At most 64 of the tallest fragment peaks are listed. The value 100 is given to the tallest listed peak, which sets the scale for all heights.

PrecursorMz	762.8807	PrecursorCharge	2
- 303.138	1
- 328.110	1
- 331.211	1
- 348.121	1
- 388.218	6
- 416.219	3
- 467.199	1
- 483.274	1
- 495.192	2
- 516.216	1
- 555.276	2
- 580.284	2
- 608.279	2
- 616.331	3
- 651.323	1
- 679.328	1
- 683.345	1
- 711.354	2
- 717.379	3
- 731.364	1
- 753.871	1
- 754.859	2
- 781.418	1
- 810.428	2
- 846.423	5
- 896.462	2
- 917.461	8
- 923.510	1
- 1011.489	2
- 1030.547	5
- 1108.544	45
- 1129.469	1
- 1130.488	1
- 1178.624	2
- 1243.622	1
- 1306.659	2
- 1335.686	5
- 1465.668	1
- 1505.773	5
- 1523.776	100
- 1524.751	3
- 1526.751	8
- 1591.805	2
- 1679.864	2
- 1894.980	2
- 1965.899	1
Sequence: AM[Oxidation]EFLAETPSDAVK (90%)
Modified residues: oxidation on M2 | Formula: C66H105N15O24S | Monoisotopic mass: 1523.7178 Da | Precursor mass error: +19.1 ppm | Share of listed intensity explained: 14% | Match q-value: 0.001 | Precursor neutral mass: 1523.747 Da
Fragment assignments: b3 at 348.121, a4 at 467.199, b4 at 495.192, a5 at 580.284, b5 at 608.279, y6 at 616.331, y7 at 717.379, precursor-H2O²⁺ at 753.871, y8 at 846.423, y9 at 917.461, y10 at 1030.547, y12 at 1306.659

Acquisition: Species sampled: Phytophthora nicotianae. Conditions of this sample: material: zoospore flagella membrane fraction; time: zoospore stage; medium: V8 liquid medium, then 2% water agar for 7 days, zoospores released in water; extract: membrane-enriched (Mem-PER), SDS-PAGE gel band in-gel tryptic digest. Proteolytic enzyme: trypsin. The instrument used was timsTOF Pro.